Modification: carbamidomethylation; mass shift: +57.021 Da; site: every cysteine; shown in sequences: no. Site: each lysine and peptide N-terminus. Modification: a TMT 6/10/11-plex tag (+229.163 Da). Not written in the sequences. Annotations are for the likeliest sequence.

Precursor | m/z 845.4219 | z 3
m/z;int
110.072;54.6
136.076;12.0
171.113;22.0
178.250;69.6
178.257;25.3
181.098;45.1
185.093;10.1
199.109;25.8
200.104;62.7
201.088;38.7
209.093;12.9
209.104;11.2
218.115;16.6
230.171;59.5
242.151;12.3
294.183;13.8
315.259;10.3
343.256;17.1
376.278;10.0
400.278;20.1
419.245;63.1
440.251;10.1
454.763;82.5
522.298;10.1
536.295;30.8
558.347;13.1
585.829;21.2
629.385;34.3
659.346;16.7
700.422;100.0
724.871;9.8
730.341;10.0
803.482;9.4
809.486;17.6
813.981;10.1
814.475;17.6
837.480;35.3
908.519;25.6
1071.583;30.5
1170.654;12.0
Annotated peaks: immonium H (110.072), immonium Y (136.076), internal-PT-28 (171.113), internal-PT-18 (181.098), internal-PT (199.109), y2-18 (200.104), y2-17 (201.088), internal-AH (209.104), y2 (218.115), intact tag (230.171), internal-IQ (242.151), a1 (315.259), b1 (343.256), b7^2+ (419.245), internal-PTIQ (440.251), b8^2+ (454.763), b9^2+ (536.295), b4 (558.347), b10^2+ (585.829), b5 (629.385), b11^2+ (659.346), b6 (700.422), a7 (809.486), b7 (837.480), b8 (908.519), b9 (1071.583), b10 (1170.654)
Possible sequences:
1. IAGSAAHAYVM[Oxidation]ENGGTTEPTIQA 90%
Modifications: oxidation on M11
Theoretical neutral mass: 2533.2322 Da
Precursor mass error: +4.6 ppm
Matched intensity: 79%
Bond coverage: 10 of 22
Protein: Urocanate reductase (Dhaf_4309, B8FUP4)
Position in protein: 475-497
Organism: Desulfitobacterium hafniense

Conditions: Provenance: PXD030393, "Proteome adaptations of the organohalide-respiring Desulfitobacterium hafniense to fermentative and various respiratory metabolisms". Sampled organism(s): Desulfitobacterium hafniense DCB-2. Sample conditions: strain: DCB-2; material: cells; extract: OFF-Gel peptide fraction; fraction: 02. The protease used was trypsin. Spectra were acquired by HCD fragmentation; the instrument was Orbitrap Fusion Lumos.